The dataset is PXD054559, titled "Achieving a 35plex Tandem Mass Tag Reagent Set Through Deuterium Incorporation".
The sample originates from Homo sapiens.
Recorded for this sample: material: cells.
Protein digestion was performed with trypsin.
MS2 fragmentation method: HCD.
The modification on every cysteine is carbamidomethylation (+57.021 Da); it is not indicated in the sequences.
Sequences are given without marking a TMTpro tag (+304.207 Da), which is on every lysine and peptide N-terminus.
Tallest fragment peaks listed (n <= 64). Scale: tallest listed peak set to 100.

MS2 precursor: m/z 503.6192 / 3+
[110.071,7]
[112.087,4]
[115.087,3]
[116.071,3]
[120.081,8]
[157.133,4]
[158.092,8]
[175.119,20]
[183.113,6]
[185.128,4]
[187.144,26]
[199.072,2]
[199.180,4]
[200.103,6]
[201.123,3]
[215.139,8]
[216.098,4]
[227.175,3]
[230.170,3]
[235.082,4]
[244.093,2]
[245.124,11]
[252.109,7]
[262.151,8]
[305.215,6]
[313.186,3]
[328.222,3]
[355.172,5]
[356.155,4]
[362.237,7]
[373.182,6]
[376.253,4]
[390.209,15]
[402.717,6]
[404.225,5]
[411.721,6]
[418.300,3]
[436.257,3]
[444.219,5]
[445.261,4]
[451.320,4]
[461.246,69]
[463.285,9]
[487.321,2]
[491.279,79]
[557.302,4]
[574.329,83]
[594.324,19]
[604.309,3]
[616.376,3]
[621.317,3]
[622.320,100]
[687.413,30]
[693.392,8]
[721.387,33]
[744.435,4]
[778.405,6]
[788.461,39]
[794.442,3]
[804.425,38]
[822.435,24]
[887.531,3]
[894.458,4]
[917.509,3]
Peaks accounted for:
* 622.320 = b_3
* 574.329 = y_5
* 491.279 = b_2
* 461.246 = y_4
* 788.461 = y_7
* 804.425 = b_5-18
* 721.387 = b_4
* 687.413 = y_6
* 187.144 = internal-TI-28
* 822.435 = b_5
* 175.119 = y_1
* 594.324 = a_3
* 390.209 = y_3
* 245.124 = y_2-17
* 463.285 = a_2
* 215.139 = internal-TI
* 693.392 = a_4
* 158.092 = y_1-17
* 262.151 = y_2
* 362.237 = b_1
* 183.113 = internal-VT-18
* 200.103 = internal-AQ
* 373.182 = y_3-17
* 305.215 = whole tag
* 444.219 = y_4-17
* 185.128 = internal-LA
* 199.180 = internal-IL-28
* 557.302 = y_5-17
* 112.087 = imm. R-17
* 157.133 = internal-LA-28
* 216.098 = internal-QS
* 328.222 = internal-TIL
* 313.186 = internal-LAQ
* 917.509 = b_6-18
* 201.123 = internal-VT
* 887.531 = y_8
* 227.175 = internal-IL
* 604.309 = b_3-18
* 794.442 = a_5
ID: GEMVTILAQSR
Confidence in the match: 0.99
PTMs: only the fixed ones | Theoretical neutral mass: 1507.8353 Da | Precursor mass error: +0.3 ppm | Bond coverage: 10 of 10 | Source protein: Tight junction protein 2 (TJP2, Q9UDY2) | Position in protein: 581-591 | Observed mass: 1507.836 Da | Order not fixed by the main ion series: none